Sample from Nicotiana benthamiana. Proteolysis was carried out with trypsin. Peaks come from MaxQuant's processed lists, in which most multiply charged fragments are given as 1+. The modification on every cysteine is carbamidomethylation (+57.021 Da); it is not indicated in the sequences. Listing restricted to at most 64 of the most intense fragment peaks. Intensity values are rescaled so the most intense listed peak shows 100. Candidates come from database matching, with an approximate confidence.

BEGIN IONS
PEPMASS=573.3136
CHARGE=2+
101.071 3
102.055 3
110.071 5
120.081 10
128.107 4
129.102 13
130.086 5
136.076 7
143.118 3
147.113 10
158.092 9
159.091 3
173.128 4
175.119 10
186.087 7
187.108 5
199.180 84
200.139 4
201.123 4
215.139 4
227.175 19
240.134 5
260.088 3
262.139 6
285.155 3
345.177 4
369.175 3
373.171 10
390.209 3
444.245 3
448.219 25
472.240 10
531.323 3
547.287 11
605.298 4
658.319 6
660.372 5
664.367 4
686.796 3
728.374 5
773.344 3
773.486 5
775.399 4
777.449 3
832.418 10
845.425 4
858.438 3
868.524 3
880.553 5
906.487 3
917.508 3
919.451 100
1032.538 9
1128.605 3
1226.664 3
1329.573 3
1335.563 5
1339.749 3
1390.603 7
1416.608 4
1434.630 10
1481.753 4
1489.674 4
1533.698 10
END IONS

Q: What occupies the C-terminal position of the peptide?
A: K, that is, lysine.

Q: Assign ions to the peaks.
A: 147.113 y1 +K | 262.139 y2 +D | 448.219 y3 +W | 547.287 y4 +V | 660.372 y5 +I | 775.399 y6 +D | 832.418 y7 +G | 919.451 y8 +S | 1032.538 y9 +I | 227.175 b2 +LI | 129.102 y1-H2O | 130.086 y1-NH3 | 199.180 a2 | 173.128 int(IS-CO) | 201.123 int(IS) | 260.088 int(SGD) | 373.171 int(ISGD) | 159.091 imm(W)

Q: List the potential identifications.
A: LISGDIVWDK
Estimated probability: 99%